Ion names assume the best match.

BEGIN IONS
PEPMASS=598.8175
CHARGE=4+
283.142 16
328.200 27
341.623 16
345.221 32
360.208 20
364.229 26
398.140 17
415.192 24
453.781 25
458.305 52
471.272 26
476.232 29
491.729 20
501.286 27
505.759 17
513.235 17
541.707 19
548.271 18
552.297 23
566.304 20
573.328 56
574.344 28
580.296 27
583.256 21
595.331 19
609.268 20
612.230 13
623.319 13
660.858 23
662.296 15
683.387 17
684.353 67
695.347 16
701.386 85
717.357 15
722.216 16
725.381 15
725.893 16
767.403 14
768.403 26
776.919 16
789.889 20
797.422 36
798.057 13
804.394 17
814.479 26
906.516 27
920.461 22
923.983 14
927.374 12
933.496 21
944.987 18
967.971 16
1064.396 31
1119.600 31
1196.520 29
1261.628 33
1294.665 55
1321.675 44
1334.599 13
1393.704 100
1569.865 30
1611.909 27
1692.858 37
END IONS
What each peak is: 328.20 is y3-NH3, 345.22 is y3, 364.23 is int LIH, 415.19 is b4-H2O, 458.31 is y4, 501.29 is int LIHH, 573.33 is y5, 683.39 is y6-H2O, 684.35 is y6-NH3, 701.39 is y6, 725.38 is y18^3+, 789.89 is b13^2+, 814.48 is y7, 923.98 is y15^2+, 933.50 is b8, 967.97 is b16^2+, 1321.68 is b11
Call: MSTLLIHHPQYAWLQDLGLR (good, 90%)
PTMs: none | Chemical formula: C110H170N30O28S | Bond coverage: 9 of 19 | Residues the ladder does not order: M1-S2, T3-L5, I6-H8, P9-Y11, A12-W13, G18-R20

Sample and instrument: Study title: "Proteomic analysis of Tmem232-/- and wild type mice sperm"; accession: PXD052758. Organism of origin: Mus musculus. The digesting enzyme was trypsin. Tandem mass spectra were obtained on timsTOF Pro. These are deconvoluted peaks, so an ion of higher charge, the precursor included, can appear at its 1+ m/z.